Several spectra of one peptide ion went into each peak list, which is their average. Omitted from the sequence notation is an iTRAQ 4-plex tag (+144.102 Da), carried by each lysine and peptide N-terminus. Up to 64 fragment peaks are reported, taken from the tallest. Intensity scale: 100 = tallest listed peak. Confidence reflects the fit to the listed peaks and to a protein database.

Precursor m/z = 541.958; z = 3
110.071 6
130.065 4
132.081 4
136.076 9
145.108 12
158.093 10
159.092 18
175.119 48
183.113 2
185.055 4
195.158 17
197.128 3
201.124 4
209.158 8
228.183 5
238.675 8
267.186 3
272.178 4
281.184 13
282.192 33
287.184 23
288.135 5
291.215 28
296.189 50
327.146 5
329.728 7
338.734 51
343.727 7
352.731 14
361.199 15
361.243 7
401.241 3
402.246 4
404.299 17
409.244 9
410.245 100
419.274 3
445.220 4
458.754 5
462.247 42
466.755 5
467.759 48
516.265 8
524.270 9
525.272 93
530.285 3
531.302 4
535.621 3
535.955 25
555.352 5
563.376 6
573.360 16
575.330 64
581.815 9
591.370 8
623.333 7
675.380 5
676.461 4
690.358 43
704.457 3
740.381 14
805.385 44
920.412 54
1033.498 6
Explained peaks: 175.119: y1 | 361.199: y2 | 462.247: y3 | 575.330: y4 | 690.358: y5 | 805.385: y6 | 920.412: y7 | 1033.498: y8 | 209.158: b1++ | 591.370: b3 | 296.189: b3++ | 704.457: b4 | 352.731: b4++ | 410.245: b5++ | 467.759: b6++ | 525.272: b7++ | 581.815: b8++ | 158.093: y1-NH3 | 445.220: y3-NH3 | 573.360: b3-H2O | 287.184: b3-H2O++ | 343.727: b4-H2O++ | 401.241: b5-H2O++ | 458.754: b6-H2O++ | 516.265: b7-H2O++ | 623.333: b9-H2O++ | 563.376: a3 | 676.461: a4 | 535.955: p-H2O+++ | 183.113: int. SI-H2O | 201.124: int. SI | 288.135: int. TW | 159.092: Imm-W | 145.108: tag ion
Best match: KSSIDDDLTWR
Reliability: firm, 99%
Next best: nothing close
Mods: only the fixed ones
Residues the ladder does not order: none

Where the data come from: Organism: Plasmodium falciparum. Precursor fragmentation: HCD.